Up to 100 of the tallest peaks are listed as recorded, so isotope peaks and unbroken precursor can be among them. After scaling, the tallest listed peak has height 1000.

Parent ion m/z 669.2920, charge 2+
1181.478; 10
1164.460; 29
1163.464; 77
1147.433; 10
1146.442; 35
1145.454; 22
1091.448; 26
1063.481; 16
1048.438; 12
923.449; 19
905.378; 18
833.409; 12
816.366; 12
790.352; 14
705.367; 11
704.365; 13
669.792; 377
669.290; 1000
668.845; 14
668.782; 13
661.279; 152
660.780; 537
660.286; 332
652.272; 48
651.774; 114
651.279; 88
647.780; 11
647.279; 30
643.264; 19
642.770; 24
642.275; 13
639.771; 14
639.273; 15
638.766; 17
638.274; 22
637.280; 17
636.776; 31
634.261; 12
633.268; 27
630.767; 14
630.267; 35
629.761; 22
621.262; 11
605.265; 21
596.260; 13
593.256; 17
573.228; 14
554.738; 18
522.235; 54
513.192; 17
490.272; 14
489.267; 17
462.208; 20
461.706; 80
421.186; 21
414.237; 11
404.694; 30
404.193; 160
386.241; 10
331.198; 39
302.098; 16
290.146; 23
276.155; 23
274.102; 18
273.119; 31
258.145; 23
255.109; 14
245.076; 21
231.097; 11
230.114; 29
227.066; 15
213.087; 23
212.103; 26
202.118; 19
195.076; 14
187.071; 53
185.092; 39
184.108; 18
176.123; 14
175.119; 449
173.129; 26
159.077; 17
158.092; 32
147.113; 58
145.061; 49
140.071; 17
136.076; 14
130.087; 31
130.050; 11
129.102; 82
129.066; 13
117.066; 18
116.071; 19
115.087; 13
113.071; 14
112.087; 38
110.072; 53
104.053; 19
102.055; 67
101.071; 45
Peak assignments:
175.119: y1 +R
290.146: y2 +D
421.186: y3 +M
522.235: y4 +T
651.279: y5 +E
404.193: y6 2+ +R
461.706: y7 2+ +D
554.738: y9 2+ +GE
605.265: y10 2+ +T
230.114: b2 +QT
1048.438: b9
1163.464: b10 +D
158.092: y1-NH3
273.119: y2-NH3
633.268: y5-H2O
790.352: y6-NH3
905.378: y7-NH3
1091.448: y9-NH3
596.260: y10-H2O 2+
212.103: b2-H2O
213.087: b2-NH3
513.192: b5-H2O
1145.454: b10-H2O
1146.442: b10-NH3
573.228: b10-H2O 2+
101.071: a1
202.118: a2
660.286: parent-H2O 2+
660.780: parent-NH3 2+
669.290: parent 2+
159.077: int. TG
187.071: int. GE
227.066: int. ED-H2O
231.097: int. ET
245.076: int. ED
302.098: int. GED
102.055: immonium E
104.053: immonium M
112.087: immonium R-NH3
176.123: y1 isotope
404.694: y6 2+ isotope
462.208: y7 2+ isotope
661.279: parent-NH3 2+ isotope
669.792: parent 2+ isotope
1164.460: b10 isotope
Ranked matches:
* QTGEDRETMDR (prob. 99%)
PTMs: none
Calculated monoisotopic mass: 1336.5677 Da
Matched intensity: 77%
Backbone bonds with an ion: 9 of 10
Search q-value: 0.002
Precursor neutral mass: 1336.569 Da
Termini: one end was not made by the enzyme

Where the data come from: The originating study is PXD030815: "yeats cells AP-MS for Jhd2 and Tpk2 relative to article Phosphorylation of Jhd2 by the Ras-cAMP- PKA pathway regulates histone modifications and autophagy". Organism: Saccharomyces cerevisiae. Sample conditions: material: affinity-purified protein complexes from cell lysate; medium: YPD rich medium; time: grown to OD600 1.0; extract: anti-FLAG or IgG bead affinity purification, on-bead trypsin digest. Proteolytic enzyme: trypsin. Fragmentation: HCD; instrument: Q Exactive HF.